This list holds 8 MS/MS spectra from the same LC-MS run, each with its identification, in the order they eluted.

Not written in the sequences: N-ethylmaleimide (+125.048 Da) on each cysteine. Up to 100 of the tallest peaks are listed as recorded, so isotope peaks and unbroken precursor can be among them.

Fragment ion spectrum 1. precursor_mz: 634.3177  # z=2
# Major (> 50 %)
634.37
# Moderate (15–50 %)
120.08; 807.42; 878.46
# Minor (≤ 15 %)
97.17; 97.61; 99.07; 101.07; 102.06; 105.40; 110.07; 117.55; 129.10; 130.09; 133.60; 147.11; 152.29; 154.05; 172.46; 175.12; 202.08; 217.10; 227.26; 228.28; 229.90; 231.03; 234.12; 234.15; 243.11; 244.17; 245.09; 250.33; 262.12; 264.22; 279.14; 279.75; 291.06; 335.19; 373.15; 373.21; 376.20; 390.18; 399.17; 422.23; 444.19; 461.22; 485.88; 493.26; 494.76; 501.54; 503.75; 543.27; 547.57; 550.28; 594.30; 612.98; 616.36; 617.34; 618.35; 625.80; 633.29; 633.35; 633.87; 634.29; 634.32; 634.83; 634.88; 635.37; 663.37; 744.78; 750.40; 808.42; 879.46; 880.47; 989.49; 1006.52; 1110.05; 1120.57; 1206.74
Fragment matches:
y1 +K: 147.11
y2 +S: 234.15
y3 +T: 335.19
y4 +S: 422.23
y5 +A: 493.26
y6 +G: 550.28
y7 +L: 663.37
y8 +S: 750.40
y9 +G: 807.42
y10 +A: 878.46
y11 +Q: 1006.52
y12 +N: 1120.57
b2 +FN: 262.12
b3 +Q: 390.18
b4 +A: 461.22
y1-H2O: 129.10
y1-NH3: 130.09
y11-NH3: 989.49
y11-H2O^2: 494.76
b2-NH3: 245.09
b3-NH3: 373.15
b4-NH3: 444.19
a2: 234.12
p-NH3^2: 625.80
p^2: 634.32
internal-NQ: 243.11
imm. Q: 101.07
imm. F: 120.08
y9 M+1: 808.42
y10 M+1: 879.46
y10 M+2: 880.47
Possible sequences: {"FNQAGSLGASTSK": 0.99}
Chemical formula: C53H86N16O20
Error: +0.3 ppm
Bonds covered: 12 of 12
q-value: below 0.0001
Protein match: Peroxisomal biogenesis factor 3 (Pex3, Q9VUL8)
Location: 301-313
Protein's organism: Drosophila melanogaster

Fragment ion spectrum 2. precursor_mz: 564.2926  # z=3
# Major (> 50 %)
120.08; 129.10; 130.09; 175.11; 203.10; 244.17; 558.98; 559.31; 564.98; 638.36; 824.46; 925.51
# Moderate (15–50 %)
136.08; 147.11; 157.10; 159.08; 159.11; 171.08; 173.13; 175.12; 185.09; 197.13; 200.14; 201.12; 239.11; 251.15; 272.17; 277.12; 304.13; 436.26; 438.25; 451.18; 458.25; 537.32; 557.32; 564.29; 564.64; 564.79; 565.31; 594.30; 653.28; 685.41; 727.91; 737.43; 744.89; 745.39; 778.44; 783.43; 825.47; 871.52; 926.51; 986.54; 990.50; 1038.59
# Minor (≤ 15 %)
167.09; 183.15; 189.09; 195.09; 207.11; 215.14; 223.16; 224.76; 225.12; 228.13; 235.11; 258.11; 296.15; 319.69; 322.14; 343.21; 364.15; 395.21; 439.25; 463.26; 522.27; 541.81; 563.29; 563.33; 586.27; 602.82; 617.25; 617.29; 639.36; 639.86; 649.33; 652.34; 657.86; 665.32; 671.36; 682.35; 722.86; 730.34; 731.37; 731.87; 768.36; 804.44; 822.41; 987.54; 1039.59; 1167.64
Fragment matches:
y1 +K: 147.11
y2 +P: 244.17
y4 +GH: 438.25
y5 +V: 537.32
y6 +T: 638.36
y6^2: 319.69
y7 +V: 737.43
y8 +S: 824.46
y9 +T: 925.51
y9^2: 463.26
y10 +I: 1038.59
y11 +E: 1167.64
y12^2 +F: 657.86
y14^2 +SS: 744.89
b2 +TT: 203.10
b6: 653.28
y1-H2O: 129.10
y1-NH3: 130.09
b2-H2O: 185.09
a2: 175.11
internal-VG: 157.10
internal-GH-CO: 167.09
internal-TS-H2O: 171.08
internal-VT-CO: 173.13
internal-TS: 189.09
internal-GH: 195.09
internal-IT-H2O: 197.13
internal-VT: 201.12
internal-SF-CO: 207.11
internal-IT: 215.14
internal-SF: 235.11
internal-FE: 277.12
internal-SSF-H2O: 304.13
internal-SSF: 322.14
internal-SFE: 364.15
internal-TVGH: 395.21
internal-SSFE: 451.18
imm. F: 120.08
y4 M+1: 439.25
y6 M+1: 639.36
y14^2 M+1: 745.39
y8 M+1: 825.47
y9 M+1: 926.51
y10 M+1: 1039.59
Possible sequences: {"TTSSFEITSVTVGHPK": 0.99}
Chemical formula: C74H119N19O26
Error: -0.8 ppm
Bonds covered: 12 of 15
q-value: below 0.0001
Protein match: Protein bunched, class 2/F/G isoform (bun, Q24523)
Location: 263-278
Protein's organism: Drosophila melanogaster
Another precursor seems to contribute: HTLNQIDSVKVWPR (3+), giving y1 175.12, b2 239.11, y2 272.17, y3 458.25, y4 557.32, b5 594.30, y5 685.41, b7 822.41, y7 871.52, y8 986.54

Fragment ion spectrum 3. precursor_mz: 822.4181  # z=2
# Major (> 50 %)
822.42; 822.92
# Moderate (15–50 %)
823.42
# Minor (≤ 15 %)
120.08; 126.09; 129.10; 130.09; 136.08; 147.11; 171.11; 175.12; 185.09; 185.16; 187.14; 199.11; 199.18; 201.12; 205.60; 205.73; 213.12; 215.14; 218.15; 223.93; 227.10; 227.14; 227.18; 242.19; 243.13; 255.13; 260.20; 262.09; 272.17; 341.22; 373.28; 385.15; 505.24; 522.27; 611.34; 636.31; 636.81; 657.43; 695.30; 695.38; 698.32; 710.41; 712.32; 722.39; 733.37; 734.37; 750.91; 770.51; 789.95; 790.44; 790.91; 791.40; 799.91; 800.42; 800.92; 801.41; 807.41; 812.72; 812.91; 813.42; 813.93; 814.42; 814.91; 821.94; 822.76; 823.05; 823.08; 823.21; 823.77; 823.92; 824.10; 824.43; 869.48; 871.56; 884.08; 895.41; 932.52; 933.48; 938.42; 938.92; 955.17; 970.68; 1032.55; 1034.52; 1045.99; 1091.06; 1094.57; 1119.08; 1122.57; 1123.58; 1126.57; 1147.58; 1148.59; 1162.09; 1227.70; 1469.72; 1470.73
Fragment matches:
y1 +R: 175.12
y4 +PSY: 522.27
y6 +SI: 722.39
y8 +PI: 932.52
b3 +CGV: 385.15
b6 +NGR: 712.32
b10: 1122.57
b13 +PSY: 1469.72
b6-NH3: 695.30
a10: 1094.57
p-H2O^2: 813.42
p^2: 822.42
imm. Y: 136.08
p-H2O^2 M+1: 813.93
p-H2O^2 M+2: 814.42
p^2 M+1: 822.92
b10 M+1: 1123.58
b13 M+1: 1470.73
Possible sequences: {"CGVNGRPISIPSYR": 0.90}
Chemical formula: C71H114N22O21S
Error: -2.0 ppm
Bonds covered: 5 of 13
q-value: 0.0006
Protein match: Centrosome-associated zinc finger protein Cp190 (Cp190, Q24478)
Location: 475-488
Protein's organism: Drosophila melanogaster

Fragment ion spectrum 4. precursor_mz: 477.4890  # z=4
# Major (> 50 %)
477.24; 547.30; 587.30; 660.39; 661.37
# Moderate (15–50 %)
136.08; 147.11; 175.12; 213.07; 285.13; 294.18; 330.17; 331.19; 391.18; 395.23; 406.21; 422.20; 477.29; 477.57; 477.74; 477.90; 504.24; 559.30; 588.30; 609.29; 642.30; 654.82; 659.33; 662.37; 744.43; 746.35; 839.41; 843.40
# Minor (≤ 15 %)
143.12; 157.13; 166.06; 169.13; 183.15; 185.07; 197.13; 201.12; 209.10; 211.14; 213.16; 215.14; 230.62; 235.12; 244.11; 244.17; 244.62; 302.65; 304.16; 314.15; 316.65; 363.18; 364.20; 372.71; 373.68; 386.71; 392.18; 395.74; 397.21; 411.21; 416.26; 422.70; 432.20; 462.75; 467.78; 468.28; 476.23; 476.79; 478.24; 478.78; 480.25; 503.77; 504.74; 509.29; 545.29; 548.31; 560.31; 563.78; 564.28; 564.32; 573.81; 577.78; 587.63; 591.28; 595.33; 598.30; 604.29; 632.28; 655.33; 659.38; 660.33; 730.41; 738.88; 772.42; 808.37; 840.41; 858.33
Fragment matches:
y1 +R: 175.12
y2 +E: 304.16
y4 +FL: 564.32
y5 +P: 661.37
y5^2: 331.19
y6^2 +K: 395.23
y8^2 +DI: 509.29
y9^2 +E: 573.81
y14^3: 587.30
b3 +FFH: 432.20
b5 +AE: 632.28
b5^2: 316.65
a5: 604.29
y6^2 M+1: 395.74
y5 M+1: 662.37
Possible sequences: {"FFHAEEEDIKPFLER": 0.98}
Chemical formula: C89H127N21O26
Error: +0.4 ppm
Bonds covered: 10 of 14
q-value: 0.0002
Protein match: U5 small nuclear ribonucleoprotein 200 kDa helicase (Brr2, Q9VUV9)
Location: 1588-1602
Protein's organism: Drosophila melanogaster

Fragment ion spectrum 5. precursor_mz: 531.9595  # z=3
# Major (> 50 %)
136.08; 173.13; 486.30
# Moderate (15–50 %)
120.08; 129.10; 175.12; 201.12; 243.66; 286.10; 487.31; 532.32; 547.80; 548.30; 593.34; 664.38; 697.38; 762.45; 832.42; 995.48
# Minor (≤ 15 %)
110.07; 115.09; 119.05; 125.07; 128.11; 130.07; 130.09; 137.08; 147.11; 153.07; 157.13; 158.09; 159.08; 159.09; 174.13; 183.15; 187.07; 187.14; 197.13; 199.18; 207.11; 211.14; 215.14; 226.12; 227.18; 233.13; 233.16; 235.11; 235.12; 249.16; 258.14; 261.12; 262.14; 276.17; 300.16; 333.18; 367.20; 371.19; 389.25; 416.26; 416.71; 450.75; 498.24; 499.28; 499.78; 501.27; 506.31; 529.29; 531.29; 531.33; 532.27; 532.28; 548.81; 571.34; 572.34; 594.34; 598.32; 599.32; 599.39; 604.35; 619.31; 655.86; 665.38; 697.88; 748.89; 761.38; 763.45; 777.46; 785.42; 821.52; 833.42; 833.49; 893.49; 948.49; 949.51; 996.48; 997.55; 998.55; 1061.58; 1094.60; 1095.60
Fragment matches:
y1 +R: 175.12
y2 +T: 276.17
y3 +L: 389.25
y4 +P: 486.30
y4^2: 243.66
y5 +I: 599.39
y6 +Y: 762.45
y7 +A: 833.49
b5: 501.27
b6 +P: 598.32
b7 +Y: 761.38
b8 +A: 832.42
b8^2: 416.71
b9 +Y: 995.48
b9^2: 498.24
y1-NH3: 158.09
imm. Y: 136.08
imm. Y M+1: 137.08
y4 M+1: 487.31
b6 M+1: 599.32
y6 M+1: 763.45
b8 M+1: 833.42
b9 M+1: 996.48
Possible sequences: {"SGKLDPYAYIPLTR": 0.99}
Chemical formula: C74H116N18O21
Error: +0.3 ppm
Bonds covered: 9 of 13
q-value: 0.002

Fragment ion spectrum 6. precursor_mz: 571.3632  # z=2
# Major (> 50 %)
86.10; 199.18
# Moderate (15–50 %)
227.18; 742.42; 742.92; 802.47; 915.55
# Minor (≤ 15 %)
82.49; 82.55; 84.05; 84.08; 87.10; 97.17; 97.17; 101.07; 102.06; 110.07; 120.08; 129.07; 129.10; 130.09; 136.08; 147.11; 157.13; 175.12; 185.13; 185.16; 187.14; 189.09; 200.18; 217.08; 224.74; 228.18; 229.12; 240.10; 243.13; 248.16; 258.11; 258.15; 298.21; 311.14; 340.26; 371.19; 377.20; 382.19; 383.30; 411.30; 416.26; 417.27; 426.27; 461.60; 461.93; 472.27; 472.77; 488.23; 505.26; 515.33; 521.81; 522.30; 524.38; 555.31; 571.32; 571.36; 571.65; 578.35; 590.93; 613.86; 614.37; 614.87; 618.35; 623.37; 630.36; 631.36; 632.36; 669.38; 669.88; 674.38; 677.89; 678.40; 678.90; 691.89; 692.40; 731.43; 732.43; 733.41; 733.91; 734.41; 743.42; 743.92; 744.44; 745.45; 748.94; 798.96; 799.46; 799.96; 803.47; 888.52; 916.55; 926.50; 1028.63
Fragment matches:
y1 +K: 147.11
y2 +T: 248.16
y3 +E: 377.20
y4 +Q: 505.26
y5 +L: 618.35
y6 +L: 731.43
y7 +A: 802.47
y8 +I: 915.55
y9 +L: 1028.63
b2 +LL: 227.18
b3 +I: 340.26
b4 +A: 411.30
b5 +L: 524.38
y1-H2O: 129.10
y1-NH3: 130.09
y4-NH3: 488.23
a2: 199.18
a4: 383.30
internal-IA-CO: 157.13
internal-IA: 185.13
internal-QE-H2O: 240.10
internal-QE: 258.11
internal-LIA: 298.21
internal-LQE: 371.19
internal-ALLQ: 426.27
imm. E-H2O: 84.05
imm. K-NH3: 84.08
imm. L/I: 86.10
imm. Q: 101.07
imm. E: 102.06
imm. L/I M+1: 87.10
a2 M+1: 200.18
b2 M+1: 228.18
y6 M+1: 732.43
y7 M+1: 803.47
y8 M+1: 916.55
Possible sequences: {"LLIALLQETK": 0.99}
Chemical formula: C53H96N12O15
Error: +0.0 ppm
Bonds covered: 9 of 9
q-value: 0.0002

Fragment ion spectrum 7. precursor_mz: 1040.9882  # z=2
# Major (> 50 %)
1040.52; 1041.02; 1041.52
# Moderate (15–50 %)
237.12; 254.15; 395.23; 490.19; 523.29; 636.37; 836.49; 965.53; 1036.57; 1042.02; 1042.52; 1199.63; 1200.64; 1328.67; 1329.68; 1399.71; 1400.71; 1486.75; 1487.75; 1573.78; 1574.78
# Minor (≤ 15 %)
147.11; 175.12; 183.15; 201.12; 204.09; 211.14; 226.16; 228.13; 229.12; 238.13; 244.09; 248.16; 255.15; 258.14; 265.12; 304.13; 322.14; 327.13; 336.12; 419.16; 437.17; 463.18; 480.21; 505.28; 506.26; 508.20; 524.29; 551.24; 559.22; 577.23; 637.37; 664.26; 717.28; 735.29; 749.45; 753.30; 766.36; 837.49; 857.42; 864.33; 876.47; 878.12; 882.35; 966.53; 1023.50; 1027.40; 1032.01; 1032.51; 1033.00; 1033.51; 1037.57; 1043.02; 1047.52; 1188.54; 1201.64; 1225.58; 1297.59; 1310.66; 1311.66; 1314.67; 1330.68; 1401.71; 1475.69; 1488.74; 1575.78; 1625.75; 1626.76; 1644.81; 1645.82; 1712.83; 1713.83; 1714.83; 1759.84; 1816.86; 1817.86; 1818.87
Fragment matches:
y1 +K: 147.11
y2 +T: 248.16
y3 +F: 395.23
y4 +Q: 523.29
y5 +L: 636.37
y6 +I: 749.45
y7 +S: 836.49
y8 +E: 965.53
y9 +A: 1036.57
y10 +Y: 1199.63
y11 +E: 1328.67
y12 +A: 1399.71
y13 +S: 1486.75
y14 +S: 1573.78
y15 +A: 1644.81
y16 +D: 1759.84
y17 +G: 1816.86
b2 +TY: 265.12
b3 +G: 322.14
b4 +D: 437.17
b5 +A: 508.20
b8 +SSA: 753.30
b9 +E: 882.35
y4-H2O: 505.28
y4-NH3: 506.26
y11-H2O: 1310.66
b3-H2O: 304.13
b4-H2O: 419.16
b5-H2O: 490.19
b6-H2O: 577.23
b7-H2O: 664.26
b8-H2O: 735.29
b9-H2O: 864.33
b10-H2O: 1027.40
a2: 237.12
a5: 480.21
internal-SI: 201.12
internal-GDA: 244.09
internal-YGD: 336.12
a2 M+1: 238.13
y4 M+1: 524.29
y5 M+1: 637.37
y7 M+1: 837.49
y8 M+1: 966.53
y9 M+1: 1037.57
y10 M+1: 1200.64
y10 M+2: 1201.64
y11-H2O M+1: 1311.66
y11 M+1: 1329.68
y11 M+2: 1330.68
y12 M+1: 1400.71
y12 M+2: 1401.71
y13 M+1: 1487.75
y13 M+2: 1488.74
y14 M+1: 1574.78
y14 M+2: 1575.78
y15 M+1: 1645.82
y17 M+1: 1817.86
y17 M+2: 1818.87
Possible sequences: {"TYGDASSAEYAESILQFTK": 0.99}
Chemical formula: C92H137N21O34
Error: -0.9 ppm
Bonds covered: 17 of 18
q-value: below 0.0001
Protein match: Bromodomain containing 7/9 (Brd7-9, Q9VLX2)
Location: 580-598
Protein's organism: Drosophila melanogaster

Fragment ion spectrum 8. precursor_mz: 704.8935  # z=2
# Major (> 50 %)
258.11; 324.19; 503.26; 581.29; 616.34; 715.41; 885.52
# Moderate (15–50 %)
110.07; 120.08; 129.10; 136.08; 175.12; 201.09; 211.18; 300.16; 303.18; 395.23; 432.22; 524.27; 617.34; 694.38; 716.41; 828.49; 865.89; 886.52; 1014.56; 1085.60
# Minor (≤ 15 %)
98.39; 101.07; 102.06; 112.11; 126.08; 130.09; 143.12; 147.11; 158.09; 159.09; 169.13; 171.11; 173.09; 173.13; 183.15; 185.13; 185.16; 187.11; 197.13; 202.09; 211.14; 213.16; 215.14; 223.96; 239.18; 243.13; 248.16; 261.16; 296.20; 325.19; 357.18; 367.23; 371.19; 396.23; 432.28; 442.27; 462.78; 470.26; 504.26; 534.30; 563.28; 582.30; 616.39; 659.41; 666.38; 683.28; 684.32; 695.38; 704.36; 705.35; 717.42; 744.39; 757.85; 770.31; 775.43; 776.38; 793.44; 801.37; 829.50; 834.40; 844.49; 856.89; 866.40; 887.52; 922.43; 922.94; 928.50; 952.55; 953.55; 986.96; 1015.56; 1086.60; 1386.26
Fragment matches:
y1 +R: 175.12
y2 +Q: 303.18
y3 +E: 432.22
y4 +A: 503.26
y5 +L: 616.34
y6 +V: 715.41
y7 +L: 828.49
y8 +G: 885.52
y9 +E: 1014.56
y10 +A: 1085.60
b3 +[-17.0265]-QLV: 324.19
b4 +A: 395.23
b5 +E: 524.27
b6 +G: 581.29
b7 +L: 694.38
b8 +V: 793.44
y1-NH3: 158.09
y10-H2O^2: 534.30
b6-H2O: 563.28
b8-H2O: 775.43
a2: 197.13
a3: 296.20
a4: 367.23
a7: 666.38
internal-VA-CO: 143.12
internal-VA: 171.11
internal-AE-CO: 173.09
internal-LA: 185.13
internal-LV-CO: 185.16
internal-AE: 201.09
internal-LV: 213.16
internal-EQ: 258.11
internal-VAE: 300.16
internal-VAEG: 357.18
internal-AEGL: 371.19
imm. Q: 101.07
imm. E: 102.06
internal-AE M+1: 202.09
b3 M+1: 325.19
b4 M+1: 396.23
y4 M+1: 504.26
b6 M+1: 582.30
y5 M+1: 617.34
b7 M+1: 695.38
y6 M+1: 716.41
y6 M+2: 717.42
y7 M+1: 829.50
y8 M+1: 886.52
y8 M+2: 887.52
y9 M+1: 1015.56
y10 M+1: 1086.60
Possible sequences: {"[-17.0265]-QLVAEGLVLAEQR": 0.99}
Chemical formula: C62H105N17O20
Error: +0.2 ppm
Bonds covered: 10 of 12
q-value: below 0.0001
Protein match: Staphylococcal nuclease domain-containing protein 1 (Tudor-SN, Q9W0S7)
Location: 873-885
Protein's organism: Drosophila melanogaster
Another precursor seems to contribute: HNM[+15.9949]ELEALREQFSELENANLALTK (4+), giving y1 147.11, y2 248.16, y4 432.28, y6 659.41, b6 770.31, y8 844.49

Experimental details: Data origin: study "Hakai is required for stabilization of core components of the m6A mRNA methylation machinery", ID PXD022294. The sample derives from Drosophila melanogaster. The sample: strain: S2R+; material: cells; genotype: control knockdown (lacZ dsRNA). Proteins were digested with trypsin. Which instrument and fragmentation? Q Exactive Plus and HCD.